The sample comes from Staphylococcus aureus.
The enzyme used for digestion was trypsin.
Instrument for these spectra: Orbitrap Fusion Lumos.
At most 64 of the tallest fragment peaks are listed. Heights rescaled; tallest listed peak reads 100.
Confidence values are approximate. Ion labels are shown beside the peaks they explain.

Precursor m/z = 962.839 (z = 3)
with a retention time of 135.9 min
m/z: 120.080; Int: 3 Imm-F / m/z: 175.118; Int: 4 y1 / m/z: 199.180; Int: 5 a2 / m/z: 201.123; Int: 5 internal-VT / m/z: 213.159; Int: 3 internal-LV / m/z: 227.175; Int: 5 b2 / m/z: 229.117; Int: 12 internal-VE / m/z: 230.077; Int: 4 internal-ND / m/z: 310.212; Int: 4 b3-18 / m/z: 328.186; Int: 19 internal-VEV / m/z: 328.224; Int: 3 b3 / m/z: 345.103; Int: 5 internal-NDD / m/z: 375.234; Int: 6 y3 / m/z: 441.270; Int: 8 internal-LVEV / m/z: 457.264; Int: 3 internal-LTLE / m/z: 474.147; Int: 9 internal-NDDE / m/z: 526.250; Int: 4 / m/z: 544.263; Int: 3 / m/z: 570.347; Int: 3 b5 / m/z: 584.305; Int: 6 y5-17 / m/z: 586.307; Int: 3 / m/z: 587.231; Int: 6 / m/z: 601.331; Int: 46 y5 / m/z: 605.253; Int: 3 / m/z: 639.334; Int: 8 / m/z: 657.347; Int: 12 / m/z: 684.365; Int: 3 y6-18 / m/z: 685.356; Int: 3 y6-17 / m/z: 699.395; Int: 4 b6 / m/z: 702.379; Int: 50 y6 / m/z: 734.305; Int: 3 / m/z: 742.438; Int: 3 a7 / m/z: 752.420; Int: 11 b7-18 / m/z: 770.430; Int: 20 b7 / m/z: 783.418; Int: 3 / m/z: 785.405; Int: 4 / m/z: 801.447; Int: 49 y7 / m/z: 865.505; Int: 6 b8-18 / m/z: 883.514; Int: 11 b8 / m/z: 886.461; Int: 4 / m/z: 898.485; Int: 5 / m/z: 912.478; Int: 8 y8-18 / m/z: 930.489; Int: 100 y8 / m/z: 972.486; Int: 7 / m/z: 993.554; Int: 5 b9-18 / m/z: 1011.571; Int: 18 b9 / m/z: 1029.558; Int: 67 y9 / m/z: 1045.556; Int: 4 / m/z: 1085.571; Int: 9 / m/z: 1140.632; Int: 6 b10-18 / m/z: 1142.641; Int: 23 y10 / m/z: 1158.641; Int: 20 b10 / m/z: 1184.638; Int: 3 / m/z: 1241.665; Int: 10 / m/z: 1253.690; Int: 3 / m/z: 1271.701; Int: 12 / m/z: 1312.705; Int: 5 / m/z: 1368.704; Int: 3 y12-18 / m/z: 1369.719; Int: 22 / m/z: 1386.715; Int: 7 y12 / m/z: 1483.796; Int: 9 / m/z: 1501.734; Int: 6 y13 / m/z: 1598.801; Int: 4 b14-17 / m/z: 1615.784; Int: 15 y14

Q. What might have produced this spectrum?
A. ILTLEEALQFINDDELVEVTPESIR
Estimated probability: 0.99

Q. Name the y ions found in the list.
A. y1, y3, y5, y6, y7, y8, y9, y10, y12, y13 and y14.

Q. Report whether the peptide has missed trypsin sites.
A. It has none.